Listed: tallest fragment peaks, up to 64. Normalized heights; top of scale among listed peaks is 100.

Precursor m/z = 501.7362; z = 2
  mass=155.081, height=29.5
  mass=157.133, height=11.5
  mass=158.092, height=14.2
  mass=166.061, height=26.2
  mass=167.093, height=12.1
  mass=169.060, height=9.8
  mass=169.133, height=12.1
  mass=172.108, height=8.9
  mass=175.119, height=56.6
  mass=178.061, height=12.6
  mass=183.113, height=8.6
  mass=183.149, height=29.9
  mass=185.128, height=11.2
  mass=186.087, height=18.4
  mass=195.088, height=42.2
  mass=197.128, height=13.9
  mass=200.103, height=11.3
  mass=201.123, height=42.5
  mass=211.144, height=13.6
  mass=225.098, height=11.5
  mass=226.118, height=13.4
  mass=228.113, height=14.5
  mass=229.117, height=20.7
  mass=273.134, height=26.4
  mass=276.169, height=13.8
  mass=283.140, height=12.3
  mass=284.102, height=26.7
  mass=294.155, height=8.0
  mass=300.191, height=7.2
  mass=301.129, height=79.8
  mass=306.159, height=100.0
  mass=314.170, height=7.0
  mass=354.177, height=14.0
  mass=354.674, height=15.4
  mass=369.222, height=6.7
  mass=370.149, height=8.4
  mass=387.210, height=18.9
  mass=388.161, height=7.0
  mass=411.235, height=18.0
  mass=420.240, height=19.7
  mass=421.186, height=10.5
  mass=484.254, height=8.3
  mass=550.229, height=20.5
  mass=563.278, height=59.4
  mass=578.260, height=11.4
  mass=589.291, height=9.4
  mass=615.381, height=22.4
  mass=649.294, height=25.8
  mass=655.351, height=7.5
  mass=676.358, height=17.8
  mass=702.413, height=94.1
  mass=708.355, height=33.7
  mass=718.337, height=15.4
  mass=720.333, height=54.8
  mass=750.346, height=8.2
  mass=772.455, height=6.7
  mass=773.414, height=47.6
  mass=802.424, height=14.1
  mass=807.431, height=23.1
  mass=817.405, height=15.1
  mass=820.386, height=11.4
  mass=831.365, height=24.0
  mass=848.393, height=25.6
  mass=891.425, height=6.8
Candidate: GPQAVEDMR (prob. 99%)
Elemental formula: C40H67N13O15S
Error: -2.2 ppm
Share of listed intensity explained: 28%
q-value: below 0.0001
Protein match: YcjX family protein (SPO3142, Q5LNR1)
Protein's organism: Ruegeria pomeroyi
Precursor neutral mass: 1001.458 Da
Assigned peaks: y_2 at 306.159 | y_1 at 175.119 | y_6 at 720.333 | b_2 at 155.081 | y_5 at 649.294 | y_7 at 848.393 | y_7-NH3 at 831.365 | y_4 at 550.229 | y_1-NH3 at 158.092 | b_4 at 354.177 | b_3 at 283.140 | y_3 at 421.186

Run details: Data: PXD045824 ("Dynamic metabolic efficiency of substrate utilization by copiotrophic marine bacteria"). The study's record names Alteromonas macleodii and Ruegeria pomeroyi DSS-3. Experimental condition: strain: DSS-3; material: cells; medium: acetate. Protein digestion was performed with trypsin. Which instrument? Orbitrap Fusion.